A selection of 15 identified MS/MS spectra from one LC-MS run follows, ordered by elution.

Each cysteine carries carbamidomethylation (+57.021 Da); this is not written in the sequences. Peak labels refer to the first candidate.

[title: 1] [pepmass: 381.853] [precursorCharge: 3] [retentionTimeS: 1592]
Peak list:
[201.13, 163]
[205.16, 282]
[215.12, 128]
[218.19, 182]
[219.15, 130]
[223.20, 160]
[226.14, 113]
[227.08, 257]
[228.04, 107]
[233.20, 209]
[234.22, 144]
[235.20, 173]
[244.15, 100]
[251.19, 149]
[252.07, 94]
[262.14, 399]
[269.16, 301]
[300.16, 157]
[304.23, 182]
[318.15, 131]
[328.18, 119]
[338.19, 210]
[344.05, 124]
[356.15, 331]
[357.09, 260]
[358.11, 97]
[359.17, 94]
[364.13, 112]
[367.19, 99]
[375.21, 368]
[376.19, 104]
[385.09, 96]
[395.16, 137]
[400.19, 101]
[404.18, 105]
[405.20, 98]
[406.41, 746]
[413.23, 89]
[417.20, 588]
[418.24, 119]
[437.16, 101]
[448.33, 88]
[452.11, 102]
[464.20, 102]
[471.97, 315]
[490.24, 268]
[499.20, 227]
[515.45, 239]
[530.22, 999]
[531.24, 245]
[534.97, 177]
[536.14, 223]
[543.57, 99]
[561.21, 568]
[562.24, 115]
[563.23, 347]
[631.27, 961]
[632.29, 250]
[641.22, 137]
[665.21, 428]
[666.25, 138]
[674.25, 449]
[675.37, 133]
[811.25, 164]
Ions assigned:
ion	m/z
y(2)+	262.14
y(3)+	375.21
y(4)+	490.24
y(5)+	561.21
y(6)+	674.25
y(7)++	406.41
y(8)++	471.97
y(9)++	515.45
b(8)++	385.09
b(10)++	499.20
y(2)-H2O+	244.15
y(3)+ 13C	376.19
y(5)+ 13C	562.24
y(6)+ 13C	675.37
Top candidate: GGSMHIADLDK
Assignment confidence: confident
Elemental formula: C47H78N14O17S | From protein: Acetoin:2,6-dichlorophenolindophenol oxidoreductase subunit alpha (acoA, O31404) | Precursor neutral mass: 1142.537 Da | Stretches of unproven order: none

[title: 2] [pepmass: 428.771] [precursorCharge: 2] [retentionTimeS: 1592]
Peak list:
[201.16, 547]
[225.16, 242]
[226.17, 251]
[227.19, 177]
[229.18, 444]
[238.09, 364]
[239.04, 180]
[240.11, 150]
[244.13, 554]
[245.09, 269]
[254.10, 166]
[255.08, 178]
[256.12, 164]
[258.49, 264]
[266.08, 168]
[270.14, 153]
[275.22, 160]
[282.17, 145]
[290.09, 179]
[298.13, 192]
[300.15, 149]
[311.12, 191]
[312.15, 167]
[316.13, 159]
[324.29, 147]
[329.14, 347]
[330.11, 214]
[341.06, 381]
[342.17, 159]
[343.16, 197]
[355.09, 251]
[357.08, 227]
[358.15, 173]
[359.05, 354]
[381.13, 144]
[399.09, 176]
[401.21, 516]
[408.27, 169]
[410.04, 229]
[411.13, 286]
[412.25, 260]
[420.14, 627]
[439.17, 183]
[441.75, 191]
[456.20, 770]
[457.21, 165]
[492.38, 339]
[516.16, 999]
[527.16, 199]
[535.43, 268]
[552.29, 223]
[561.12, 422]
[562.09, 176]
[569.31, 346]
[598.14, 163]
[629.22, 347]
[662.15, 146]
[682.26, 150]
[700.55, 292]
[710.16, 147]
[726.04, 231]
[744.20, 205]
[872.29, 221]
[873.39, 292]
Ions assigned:
ion	m/z
y(3)+	401.21
y(4)+	516.16
y(5)+	629.22
y(6)+	700.55
b(3)+	341.06
b(4)+	456.20
b(5)+	569.31
y(2)-H2O+	270.14
b(3)-NH3+	324.29
b(4)-NH3+	439.17
b(5)-NH3+	552.29
parent-H2O++	420.14
b(4)+ 13C	457.21
Top candidate: RAIDIIR
Assignment confidence: confident
Elemental formula: C37H69N13O10 | From protein: Rifampicin phosphotransferase (rph, O34309) | Precursor neutral mass: 855.527 Da | Stretches of unproven order: I6-R7

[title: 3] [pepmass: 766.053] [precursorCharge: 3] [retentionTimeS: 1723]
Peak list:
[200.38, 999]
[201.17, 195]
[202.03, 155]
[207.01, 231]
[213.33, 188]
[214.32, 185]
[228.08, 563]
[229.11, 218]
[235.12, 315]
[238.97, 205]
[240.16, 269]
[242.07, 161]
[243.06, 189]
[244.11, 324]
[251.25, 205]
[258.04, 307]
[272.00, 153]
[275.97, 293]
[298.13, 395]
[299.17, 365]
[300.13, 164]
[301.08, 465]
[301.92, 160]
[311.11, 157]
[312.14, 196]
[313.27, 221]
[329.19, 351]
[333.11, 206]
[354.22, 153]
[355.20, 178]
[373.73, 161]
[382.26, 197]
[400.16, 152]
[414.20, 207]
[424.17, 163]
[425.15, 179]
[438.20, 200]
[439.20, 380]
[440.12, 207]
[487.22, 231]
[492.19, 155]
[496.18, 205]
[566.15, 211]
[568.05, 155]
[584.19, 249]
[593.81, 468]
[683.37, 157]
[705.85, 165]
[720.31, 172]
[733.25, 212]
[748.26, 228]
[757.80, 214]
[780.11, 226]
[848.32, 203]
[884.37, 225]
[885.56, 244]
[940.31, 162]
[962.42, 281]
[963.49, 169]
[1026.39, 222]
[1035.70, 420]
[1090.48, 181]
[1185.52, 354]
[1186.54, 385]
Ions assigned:
ion	m/z
y(3)+	439.20
y(7)++	487.22
y(9)+	1185.52
b(2)+	228.08
b(3)+	329.19
b(4)+	400.16
b(3)-H2O+	311.11
b(3)-NH3+	312.14
b(4)-H2O+	382.26
a(3)+	301.08
Top candidate: NITAQIVKQDPDNKEYYEK
Assignment confidence: fairly confident
Elemental formula: C101H158N26O35 | From protein: High-affinity zinc uptake system protein ZnuA (znuA, O34966) | Precursor neutral mass: 2295.137 Da | Stretches of unproven order: N1-I2, Q5-D10, P11-D12, N13-Y16, Y17-K19

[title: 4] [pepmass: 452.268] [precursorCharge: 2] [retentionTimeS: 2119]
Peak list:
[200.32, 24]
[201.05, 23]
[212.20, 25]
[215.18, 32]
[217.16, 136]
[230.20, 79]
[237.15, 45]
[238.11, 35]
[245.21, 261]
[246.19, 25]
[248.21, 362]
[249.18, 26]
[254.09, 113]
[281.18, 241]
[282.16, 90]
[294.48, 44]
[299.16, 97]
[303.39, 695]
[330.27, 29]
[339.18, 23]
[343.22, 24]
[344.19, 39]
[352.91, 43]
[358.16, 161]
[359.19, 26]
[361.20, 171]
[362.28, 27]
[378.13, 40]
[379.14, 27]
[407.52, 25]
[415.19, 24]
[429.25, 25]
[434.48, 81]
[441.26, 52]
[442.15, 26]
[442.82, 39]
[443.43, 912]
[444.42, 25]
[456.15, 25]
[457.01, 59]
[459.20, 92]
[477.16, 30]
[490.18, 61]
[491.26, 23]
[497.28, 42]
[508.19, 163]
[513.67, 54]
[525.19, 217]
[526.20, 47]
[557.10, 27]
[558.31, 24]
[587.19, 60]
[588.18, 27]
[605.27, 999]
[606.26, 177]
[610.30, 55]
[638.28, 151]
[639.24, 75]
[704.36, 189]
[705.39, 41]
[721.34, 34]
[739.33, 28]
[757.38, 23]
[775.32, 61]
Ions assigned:
ion	m/z
y(2)+	248.21
y(3)+	361.20
y(4)+	508.19
y(5)+	605.27
y(5)++	303.39
y(6)+	704.36
y(7)+	775.32
b(3)+	299.16
y(3)-H2O+	343.22
b(3)-H2O+	281.18
b(4)-H2O+	378.13
b(5)-H2O+	525.19
b(6)-H2O+	638.28
b(7)-H2O+	739.33
parent-H2O++	443.43
y(3)+ 13C	362.28
y(5)+ 13C	606.26
y(6)+ 13C	705.39
Top candidate: QAVPFITK
Assignment confidence: confident
Elemental formula: C43H70N10O11 | From protein: Glycerol-3-phosphate dehydrogenase [NAD(P)+] (gpsA, P46919) | Precursor neutral mass: 902.521 Da | Stretches of unproven order: T7-K8

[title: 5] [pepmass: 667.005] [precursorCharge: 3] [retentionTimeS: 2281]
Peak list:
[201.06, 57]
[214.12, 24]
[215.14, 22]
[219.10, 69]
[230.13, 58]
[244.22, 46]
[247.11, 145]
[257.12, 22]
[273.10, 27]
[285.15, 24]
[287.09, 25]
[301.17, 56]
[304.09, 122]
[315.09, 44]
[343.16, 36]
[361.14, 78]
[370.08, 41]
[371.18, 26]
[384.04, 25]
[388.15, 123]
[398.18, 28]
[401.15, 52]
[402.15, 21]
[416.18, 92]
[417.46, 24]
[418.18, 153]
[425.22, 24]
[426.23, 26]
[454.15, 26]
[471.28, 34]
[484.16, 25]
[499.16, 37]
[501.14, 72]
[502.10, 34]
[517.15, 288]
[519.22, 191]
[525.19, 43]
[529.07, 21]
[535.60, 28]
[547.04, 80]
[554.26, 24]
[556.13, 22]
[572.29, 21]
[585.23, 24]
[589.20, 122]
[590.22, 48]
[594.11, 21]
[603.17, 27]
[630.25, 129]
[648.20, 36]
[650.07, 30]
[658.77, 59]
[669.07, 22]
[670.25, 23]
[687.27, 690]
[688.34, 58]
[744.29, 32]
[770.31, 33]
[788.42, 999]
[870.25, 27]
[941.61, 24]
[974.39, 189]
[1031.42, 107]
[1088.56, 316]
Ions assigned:
ion	m/z
y(4)++	247.11
y(5)+	589.20
y(8)++	416.18
y(10)++	517.15
b(2)+	214.12
b(3)+	315.09
y(5)-NH3+	572.29
b(4)-H2O+	425.22
b(4)-NH3+	426.23
a(3)+	287.09
y(5)+ 13C	590.22
Top candidate: NVTQGEQIPAMAAVPPTM(ox)K
Assignment confidence: fairly confident
Elemental formula: C85H143N23O28S2 | From protein: Oligopeptide ABC transporter substrate-binding protein OppA (oppA, A0AAQ3IIV1) | Precursor neutral mass: 1997.993 Da | Stretches of unproven order: N1-V2, Q4-P9, A10-M11, A12-V14, P16-K19

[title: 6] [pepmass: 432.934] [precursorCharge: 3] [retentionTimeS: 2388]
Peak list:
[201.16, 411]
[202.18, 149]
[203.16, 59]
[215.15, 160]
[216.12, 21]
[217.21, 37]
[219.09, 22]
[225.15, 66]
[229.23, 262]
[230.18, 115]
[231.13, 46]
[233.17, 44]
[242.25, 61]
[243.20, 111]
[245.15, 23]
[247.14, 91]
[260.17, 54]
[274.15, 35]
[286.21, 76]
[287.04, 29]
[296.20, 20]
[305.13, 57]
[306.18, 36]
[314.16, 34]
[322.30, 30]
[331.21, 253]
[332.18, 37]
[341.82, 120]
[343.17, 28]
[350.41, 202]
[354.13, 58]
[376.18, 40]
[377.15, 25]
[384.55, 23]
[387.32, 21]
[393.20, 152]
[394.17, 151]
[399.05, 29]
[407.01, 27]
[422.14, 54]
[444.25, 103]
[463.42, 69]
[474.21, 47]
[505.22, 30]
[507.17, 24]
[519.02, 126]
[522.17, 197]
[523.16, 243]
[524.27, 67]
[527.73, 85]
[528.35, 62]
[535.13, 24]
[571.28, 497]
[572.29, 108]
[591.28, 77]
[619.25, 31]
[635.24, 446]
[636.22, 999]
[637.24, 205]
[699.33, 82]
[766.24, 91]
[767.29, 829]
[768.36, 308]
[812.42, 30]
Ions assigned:
ion	m/z
y(2)+	274.15
y(3)+	387.32
y(4)+	474.21
y(5)+	571.28
y(5)++	286.21
y(6)+	699.33
y(6)++	350.41
y(7)+	812.42
y(7)++	407.01
y(8)++	463.42
y(9)++	527.73
b(2)+	243.20
y(9)-H2O++	519.02
b(2)-H2O+	225.15
b(3)-H2O+	354.13
a(2)+	215.15
y(5)+ 13C	572.29
Top candidate: EIELIKPSIVR
Assignment confidence: confident
Elemental formula: C59H105N15O17 | From protein: PemK domain protein (zpaH, S5E0Y1) | Precursor neutral mass: 1295.780 Da | Stretches of unproven order: E1-I2, V10-R11

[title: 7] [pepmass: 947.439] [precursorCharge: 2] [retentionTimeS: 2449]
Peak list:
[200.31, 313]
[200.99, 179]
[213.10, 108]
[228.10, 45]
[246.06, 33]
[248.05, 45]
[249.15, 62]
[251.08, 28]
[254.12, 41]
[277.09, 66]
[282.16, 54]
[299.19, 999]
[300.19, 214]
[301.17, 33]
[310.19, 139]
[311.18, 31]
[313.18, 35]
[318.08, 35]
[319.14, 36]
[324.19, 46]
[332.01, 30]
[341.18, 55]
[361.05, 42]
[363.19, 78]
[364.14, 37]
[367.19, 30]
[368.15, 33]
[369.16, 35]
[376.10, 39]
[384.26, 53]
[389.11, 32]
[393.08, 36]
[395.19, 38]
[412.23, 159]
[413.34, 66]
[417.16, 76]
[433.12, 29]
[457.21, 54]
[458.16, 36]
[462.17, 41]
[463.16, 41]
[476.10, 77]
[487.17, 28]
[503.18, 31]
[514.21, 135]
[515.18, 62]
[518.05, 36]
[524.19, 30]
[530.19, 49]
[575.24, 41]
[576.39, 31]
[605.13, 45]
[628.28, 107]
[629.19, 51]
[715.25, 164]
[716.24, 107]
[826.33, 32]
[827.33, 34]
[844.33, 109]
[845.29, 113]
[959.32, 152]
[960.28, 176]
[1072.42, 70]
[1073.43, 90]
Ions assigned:
ion	m/z
y(2)+	310.19
y(3)+	457.21
y(4)+	514.21
y(5)+	628.28
y(6)+	715.25
y(7)+	844.33
y(8)+	959.32
y(9)+	1072.42
b(2)+	200.31
b(3)+	299.19
b(4)+	412.23
b(5)+	575.24
y(7)-H2O+	826.33
y(7)-NH3+	827.33
b(3)-NH3+	282.16
b(4)-NH3+	395.19
a(4)+	384.26
y(4)+ 13C	515.18
y(5)+ 13C	629.19
Top candidate: AQVLYSCIDESNGFYK
Assignment confidence: confident
Elemental formula: C84H124N20O28S | From protein: Phosphoserine aminotransferase (serC, P80862) | Precursor neutral mass: 1892.863 Da | Stretches of unproven order: A1-Q2, S6-C7, Y15-K16

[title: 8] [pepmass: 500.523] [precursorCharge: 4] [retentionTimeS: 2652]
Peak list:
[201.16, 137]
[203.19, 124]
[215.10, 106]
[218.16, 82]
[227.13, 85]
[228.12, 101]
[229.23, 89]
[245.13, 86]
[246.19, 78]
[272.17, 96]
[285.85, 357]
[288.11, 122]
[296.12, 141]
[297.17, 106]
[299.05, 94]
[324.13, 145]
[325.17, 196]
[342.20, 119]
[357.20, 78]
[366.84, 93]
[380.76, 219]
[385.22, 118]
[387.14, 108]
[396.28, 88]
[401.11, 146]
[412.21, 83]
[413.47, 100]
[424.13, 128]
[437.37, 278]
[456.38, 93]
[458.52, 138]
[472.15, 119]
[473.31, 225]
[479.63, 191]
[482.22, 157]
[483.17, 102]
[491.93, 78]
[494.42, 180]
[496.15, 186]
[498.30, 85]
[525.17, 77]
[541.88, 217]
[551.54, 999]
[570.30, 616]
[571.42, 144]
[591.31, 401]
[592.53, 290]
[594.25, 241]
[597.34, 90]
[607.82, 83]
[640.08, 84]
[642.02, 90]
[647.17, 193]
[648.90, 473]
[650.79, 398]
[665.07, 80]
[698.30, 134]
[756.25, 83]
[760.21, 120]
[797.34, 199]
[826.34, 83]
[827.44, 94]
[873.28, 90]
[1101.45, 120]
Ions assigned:
ion	m/z
y(5)+	473.31
y(6)+	570.30
y(6)++	285.85
b(3)+	324.13
b(6)+	647.17
b(7)+	760.21
b(7)++	380.76
b(8)+	873.28
b(8)++	437.37
b(10)+	1101.45
b(10)++	551.54
b(11)++	607.82
b(12)++	665.07
y(3)-NH3+	342.20
a(3)+	296.12
parent-H2O++++	496.15
y(6)+ 13C	571.42
Top candidate: DAHADHIILDINTPGGLVK
Assignment confidence: confident
Elemental formula: C88H143N25O28 | From protein: Membrane protein NfeD1b (nfeD1, P54465) | Precursor neutral mass: 1998.063 Da | Stretches of unproven order: D1-H3, A4-H6, L9-D10, G15-K19

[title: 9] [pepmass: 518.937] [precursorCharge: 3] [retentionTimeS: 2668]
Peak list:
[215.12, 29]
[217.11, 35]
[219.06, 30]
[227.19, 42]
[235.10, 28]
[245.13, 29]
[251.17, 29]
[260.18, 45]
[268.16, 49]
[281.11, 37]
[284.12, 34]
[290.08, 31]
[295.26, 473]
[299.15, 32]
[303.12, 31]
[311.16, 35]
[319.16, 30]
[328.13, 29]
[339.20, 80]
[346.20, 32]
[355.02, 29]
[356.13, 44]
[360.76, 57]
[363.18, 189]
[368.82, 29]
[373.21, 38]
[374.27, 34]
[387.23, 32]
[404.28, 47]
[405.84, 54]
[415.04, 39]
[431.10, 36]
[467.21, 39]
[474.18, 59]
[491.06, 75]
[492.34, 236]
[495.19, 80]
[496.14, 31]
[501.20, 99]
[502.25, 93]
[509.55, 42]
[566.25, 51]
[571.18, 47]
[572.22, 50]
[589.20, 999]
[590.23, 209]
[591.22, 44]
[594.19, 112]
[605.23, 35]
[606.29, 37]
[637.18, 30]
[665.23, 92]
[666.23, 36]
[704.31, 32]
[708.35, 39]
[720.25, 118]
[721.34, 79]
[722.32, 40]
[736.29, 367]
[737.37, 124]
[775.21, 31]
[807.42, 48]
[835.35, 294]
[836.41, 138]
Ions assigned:
ion	m/z
y(3)+	363.18
y(4)+	492.34
y(5)+	589.20
y(5)++	295.26
y(6)+	720.25
b(2)+	245.13
b(4)+	495.19
b(5)+	594.19
b(6)+	665.23
b(7)+	736.29
b(8)+	835.35
a(2)+	217.11
b(4)+ 13C	496.14
y(5)+ 13C	590.23
b(6)+ 13C	666.23
b(7)+ 13C	737.37
b(8)+ 13C	836.41
Top candidate: MLLHVAAVMPEGMR
Assignment confidence: confident
Elemental formula: C67H115N19O17S3 | From protein: Asparagine synthetase [glutamine-hydrolyzing] 1 (asnB, P54420) | Precursor neutral mass: 1553.789 Da | Stretches of unproven order: M1-L2, L3-H4, G12-R14

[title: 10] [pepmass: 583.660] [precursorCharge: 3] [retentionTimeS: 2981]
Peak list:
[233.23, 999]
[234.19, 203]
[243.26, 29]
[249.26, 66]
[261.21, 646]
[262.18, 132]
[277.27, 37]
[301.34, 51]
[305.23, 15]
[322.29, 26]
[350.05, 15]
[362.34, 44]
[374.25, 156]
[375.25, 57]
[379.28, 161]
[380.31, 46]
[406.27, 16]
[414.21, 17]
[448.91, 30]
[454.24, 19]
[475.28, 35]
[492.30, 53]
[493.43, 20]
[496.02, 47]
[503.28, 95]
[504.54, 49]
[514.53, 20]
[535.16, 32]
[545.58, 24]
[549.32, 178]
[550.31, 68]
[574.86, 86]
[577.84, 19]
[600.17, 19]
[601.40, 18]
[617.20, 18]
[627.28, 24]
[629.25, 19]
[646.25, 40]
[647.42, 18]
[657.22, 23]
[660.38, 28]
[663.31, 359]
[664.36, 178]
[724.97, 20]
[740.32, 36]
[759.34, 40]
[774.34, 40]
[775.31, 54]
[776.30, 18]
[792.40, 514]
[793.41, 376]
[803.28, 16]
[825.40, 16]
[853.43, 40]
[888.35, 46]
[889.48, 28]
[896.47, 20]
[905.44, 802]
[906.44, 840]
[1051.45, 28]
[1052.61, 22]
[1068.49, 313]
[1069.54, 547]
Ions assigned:
ion	m/z
y(3)+	301.34
y(6)+	660.38
y(7)+	759.34
y(8)+	896.47
y(8)++	448.91
b(5)+	627.28
b(6)+	740.32
b(7)+	853.43
b(9)++	545.58
b(12)++	724.97
Top candidate: RWNGLIIHVLMDGPK
Assignment confidence: fairly confident
Elemental formula: C80H129N23O19S | From protein: HTH-type transcriptional regulator YodB (yodB, O34844) | Precursor neutral mass: 1747.958 Da | Stretches of unproven order: R1-L5, L10-D12, G13-K15

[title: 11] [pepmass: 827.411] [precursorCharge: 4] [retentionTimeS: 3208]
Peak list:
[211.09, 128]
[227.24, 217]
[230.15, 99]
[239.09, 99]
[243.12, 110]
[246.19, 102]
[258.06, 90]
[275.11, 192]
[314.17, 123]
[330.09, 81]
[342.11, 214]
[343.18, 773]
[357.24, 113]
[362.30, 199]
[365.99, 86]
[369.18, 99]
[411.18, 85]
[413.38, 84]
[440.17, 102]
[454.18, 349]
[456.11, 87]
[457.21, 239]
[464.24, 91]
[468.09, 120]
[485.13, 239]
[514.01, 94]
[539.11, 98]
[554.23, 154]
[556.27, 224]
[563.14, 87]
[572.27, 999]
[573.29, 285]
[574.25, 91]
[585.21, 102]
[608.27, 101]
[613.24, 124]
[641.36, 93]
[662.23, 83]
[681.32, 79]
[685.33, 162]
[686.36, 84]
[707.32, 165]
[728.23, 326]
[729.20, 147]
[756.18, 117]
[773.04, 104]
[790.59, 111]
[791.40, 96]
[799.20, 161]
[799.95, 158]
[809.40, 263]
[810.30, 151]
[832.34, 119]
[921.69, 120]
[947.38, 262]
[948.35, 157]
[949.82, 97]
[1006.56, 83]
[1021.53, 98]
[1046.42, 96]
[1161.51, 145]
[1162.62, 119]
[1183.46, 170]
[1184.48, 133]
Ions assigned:
ion	m/z
y(3)+	357.24
y(7)++	454.18
y(9)+	1183.46
b(2)+	239.09
b(15)++	756.18
y(2)-NH3+	243.12
y(5)-NH3+	556.27
a(2)+	211.09
y(9)+ 13C	1184.48
Top candidate: HTLVVATADHSTGGYSIGADGIYNWFSEPIK
Assignment confidence: fairly confident
Elemental formula: C150H220N38O47 | From protein: Alkaline phosphatase 3 (phoB, P19405) | Precursor neutral mass: 3305.615 Da | Stretches of unproven order: H1-T2, L3-Y15, S16-I22, Y23-N24, W25-E28, P29-K31

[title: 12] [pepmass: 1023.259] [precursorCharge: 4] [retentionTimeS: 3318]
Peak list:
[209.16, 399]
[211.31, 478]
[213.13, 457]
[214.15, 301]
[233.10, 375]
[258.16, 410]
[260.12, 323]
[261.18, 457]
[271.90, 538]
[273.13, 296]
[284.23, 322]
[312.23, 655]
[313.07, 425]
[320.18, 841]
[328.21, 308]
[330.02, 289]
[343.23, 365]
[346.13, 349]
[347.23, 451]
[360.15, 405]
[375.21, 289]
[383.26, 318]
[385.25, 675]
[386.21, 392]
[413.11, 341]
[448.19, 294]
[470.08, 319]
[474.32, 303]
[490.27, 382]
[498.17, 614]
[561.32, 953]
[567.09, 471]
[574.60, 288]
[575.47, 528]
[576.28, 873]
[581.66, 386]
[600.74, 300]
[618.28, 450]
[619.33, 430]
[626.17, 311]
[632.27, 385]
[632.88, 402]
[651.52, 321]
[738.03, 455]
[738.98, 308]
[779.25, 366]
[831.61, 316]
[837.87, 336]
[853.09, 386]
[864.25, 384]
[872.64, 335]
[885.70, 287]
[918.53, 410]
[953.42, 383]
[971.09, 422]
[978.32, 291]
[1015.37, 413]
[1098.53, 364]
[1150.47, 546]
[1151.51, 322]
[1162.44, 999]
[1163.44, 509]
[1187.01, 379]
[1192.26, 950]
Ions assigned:
ion	m/z
y(2)+	260.12
y(3)+	375.21
y(9)+	978.32
y(11)+	1162.44
b(2)+	209.16
b(5)+	448.19
b(6)+	561.32
b(7)+	618.28
b(12)+	1150.47
b(13)++ or y(12)++	632.27
b(12)+ 13C	1151.51
y(11)+ 13C	1163.44
Top candidate: HAPAAIGPYSQGIIVNNMFYSSGQIPLTPSGEM(ox)VNGDIK
Assignment confidence: fairly confident
Elemental formula: C181H281N47O57S2 | From protein: 2-iminobutanoate/2-iminopropanoate deaminase (ridA, P37552) | Precursor neutral mass: 4089.007 Da | Stretches of unproven order: H1-A2, P3-A5, P8-G12, I13-T28, P29-S30, G31-G36, I38-K39

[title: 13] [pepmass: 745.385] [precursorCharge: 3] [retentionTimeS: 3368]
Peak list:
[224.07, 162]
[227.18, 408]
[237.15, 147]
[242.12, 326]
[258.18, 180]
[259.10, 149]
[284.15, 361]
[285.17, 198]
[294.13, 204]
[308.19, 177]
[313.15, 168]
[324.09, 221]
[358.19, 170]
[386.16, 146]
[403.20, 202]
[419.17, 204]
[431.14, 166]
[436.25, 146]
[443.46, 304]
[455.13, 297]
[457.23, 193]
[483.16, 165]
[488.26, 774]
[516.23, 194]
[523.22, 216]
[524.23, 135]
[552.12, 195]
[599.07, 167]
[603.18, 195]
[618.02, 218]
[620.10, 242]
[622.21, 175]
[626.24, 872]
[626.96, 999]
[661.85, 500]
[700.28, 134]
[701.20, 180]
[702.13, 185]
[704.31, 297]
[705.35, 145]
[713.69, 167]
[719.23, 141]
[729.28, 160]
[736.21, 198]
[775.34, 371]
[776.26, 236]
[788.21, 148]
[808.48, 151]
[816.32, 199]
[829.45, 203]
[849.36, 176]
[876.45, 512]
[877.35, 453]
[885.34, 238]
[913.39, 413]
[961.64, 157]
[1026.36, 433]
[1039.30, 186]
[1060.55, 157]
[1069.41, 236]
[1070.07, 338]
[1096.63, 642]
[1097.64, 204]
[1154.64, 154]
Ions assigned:
ion	m/z
y(3)+	403.20
y(4)+	516.23
y(5)++	294.13
y(6)+	700.28
y(7)+	829.45
y(10)+	1154.64
y(11)++	626.24
y(2)-NH3+	258.18
y(3)-NH3+	386.16
b(7)-H2O+	719.23
Top candidate: YNGSVSEFVPPEVELALQQK
Assignment confidence: fairly confident
Elemental formula: C101H156N24O33 | From protein: Phosphopantetheine adenylyltransferase (coaD, O34797) | Precursor neutral mass: 2233.133 Da | Stretches of unproven order: Y1-V9, P11-V13, Q18-K20

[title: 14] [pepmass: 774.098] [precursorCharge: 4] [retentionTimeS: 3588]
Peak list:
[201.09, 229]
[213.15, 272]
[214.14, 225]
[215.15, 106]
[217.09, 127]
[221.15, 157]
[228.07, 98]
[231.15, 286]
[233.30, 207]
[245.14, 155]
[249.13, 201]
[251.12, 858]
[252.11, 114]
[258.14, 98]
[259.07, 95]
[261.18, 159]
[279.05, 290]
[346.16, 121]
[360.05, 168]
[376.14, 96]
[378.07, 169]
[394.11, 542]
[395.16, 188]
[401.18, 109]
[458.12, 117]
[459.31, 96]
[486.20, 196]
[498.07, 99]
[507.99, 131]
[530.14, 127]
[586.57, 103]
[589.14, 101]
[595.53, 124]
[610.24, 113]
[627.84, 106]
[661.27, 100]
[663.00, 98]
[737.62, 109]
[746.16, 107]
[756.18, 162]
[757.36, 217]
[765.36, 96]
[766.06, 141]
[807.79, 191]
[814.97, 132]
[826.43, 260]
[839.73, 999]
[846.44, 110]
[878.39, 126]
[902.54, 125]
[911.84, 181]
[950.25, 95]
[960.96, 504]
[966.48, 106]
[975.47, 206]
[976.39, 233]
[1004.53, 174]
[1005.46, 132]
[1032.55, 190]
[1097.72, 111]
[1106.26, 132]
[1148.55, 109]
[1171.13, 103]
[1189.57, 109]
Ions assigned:
ion	m/z
y(2)+	261.18
y(4)+	486.20
y(7)+	826.43
y(14)++	846.44
y(16)++	975.47
b(2)+	279.05
b(3)+	394.11
b(3)-H2O+	376.14
a(2)+	251.12
b(3)+ 13C	395.16
Top candidate: DYDIFTEFIEENGHIFCHPNEPQNK
Assignment confidence: fairly confident
Elemental formula: C138H193N35O45S | From protein: Uncharacterized protein YfmG (yfmG, O34722) | Precursor neutral mass: 3092.363 Da | Stretches of unproven order: D1-Y2, I4-I9, N12-H18, P19-E21, P22-Q23, N24-K25

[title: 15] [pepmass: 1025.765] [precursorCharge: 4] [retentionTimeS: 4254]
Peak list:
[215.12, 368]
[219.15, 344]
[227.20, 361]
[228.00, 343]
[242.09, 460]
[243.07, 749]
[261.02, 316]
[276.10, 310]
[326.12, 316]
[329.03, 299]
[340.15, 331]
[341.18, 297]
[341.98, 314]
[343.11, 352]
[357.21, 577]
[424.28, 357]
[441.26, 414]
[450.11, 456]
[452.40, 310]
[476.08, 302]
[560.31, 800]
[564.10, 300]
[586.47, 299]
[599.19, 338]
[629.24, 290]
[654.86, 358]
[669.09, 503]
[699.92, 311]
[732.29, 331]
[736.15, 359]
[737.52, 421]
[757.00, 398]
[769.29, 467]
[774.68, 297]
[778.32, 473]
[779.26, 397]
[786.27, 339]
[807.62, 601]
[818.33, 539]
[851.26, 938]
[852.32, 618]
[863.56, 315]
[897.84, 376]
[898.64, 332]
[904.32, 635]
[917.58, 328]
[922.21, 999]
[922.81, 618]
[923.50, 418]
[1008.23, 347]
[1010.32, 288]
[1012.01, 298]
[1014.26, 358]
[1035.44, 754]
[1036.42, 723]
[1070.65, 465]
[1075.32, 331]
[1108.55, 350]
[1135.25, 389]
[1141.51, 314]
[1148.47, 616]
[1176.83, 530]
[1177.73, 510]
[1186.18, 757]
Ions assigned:
ion	m/z
y(2)+	276.10
y(4)+	476.08
y(7)+	851.26
y(8)+	922.21
y(9)+	1035.44
y(10)+	1148.47
b(20)++	1070.65
b(21)++	1135.25
y(7)+ 13C	852.32
Top candidate: AFSDDNITHVSGKVDPIDDIETINLELILADMETVEK
Assignment confidence: fairly confident
Elemental formula: C178H287N43O65S | From protein: Ribosome-binding ATPase YchF (ychF, P37518) | Precursor neutral mass: 4099.031 Da | Stretches of unproven order: A1-I20, T22-L27, D31-E33, T34-V35, E36-K37

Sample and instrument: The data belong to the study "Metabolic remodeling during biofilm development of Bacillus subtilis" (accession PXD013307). The biological source of the sample is Bacillus subtilis subsp. subtilis NCIB 3610 = ATCC 6051 = DSM 10. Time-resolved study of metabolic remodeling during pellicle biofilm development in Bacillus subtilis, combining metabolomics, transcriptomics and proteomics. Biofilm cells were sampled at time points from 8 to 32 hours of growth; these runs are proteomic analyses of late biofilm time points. Conditions of this sample: strain: NCIB 3610; material: pellicle biofilm cells; time: 28 h. The protease used was trypsin. Fragmented using HCD. Fragments were measured at unit resolution, so match them within 0.5 m/z.